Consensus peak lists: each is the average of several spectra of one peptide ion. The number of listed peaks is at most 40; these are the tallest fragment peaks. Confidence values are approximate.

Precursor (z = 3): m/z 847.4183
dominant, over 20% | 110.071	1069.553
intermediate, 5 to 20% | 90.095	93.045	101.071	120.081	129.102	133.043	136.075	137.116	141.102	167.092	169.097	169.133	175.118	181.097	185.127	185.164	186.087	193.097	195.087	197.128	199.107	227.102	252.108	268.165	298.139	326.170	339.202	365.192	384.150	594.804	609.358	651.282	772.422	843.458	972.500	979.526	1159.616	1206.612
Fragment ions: 110.071 = imm H, 136.075 = imm Y, 167.092 = HG-28 internal, 169.133 = PV-28 internal, 185.127 = y1, 195.087 = HG internal, 197.128 = PV internal, 199.107 = PE-28 internal, 227.102 = PE internal, 252.108 = NH internal, 298.139 = PEA internal, 326.170 = PLD internal, 365.192 = b3, 384.150 = GDNP internal, 594.804 = y10-18^2+, 609.358 = y5, 651.282 = b6, 772.422 = y6, 843.458 = y7, 972.500 = y8, 1069.553 = y9, 1206.612 = y10
Leading candidate: INHGDNPLDASTVHPEAYPVVER(+10) (confidence 90%)
Molecular formula: C104[13C]6H168N28[15N]4O37; Monoisotopic mass: 2539.2331 Da; Explained intensity: 72%; Bond coverage: 9 of 22; Protein's organism: Escherichia coli; Residues the ladder does not order: I1-H3, G4-N6, P7-V13, P19-E22

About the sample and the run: Sample organism: Escherichia coli. Which fragmentation method? HCD.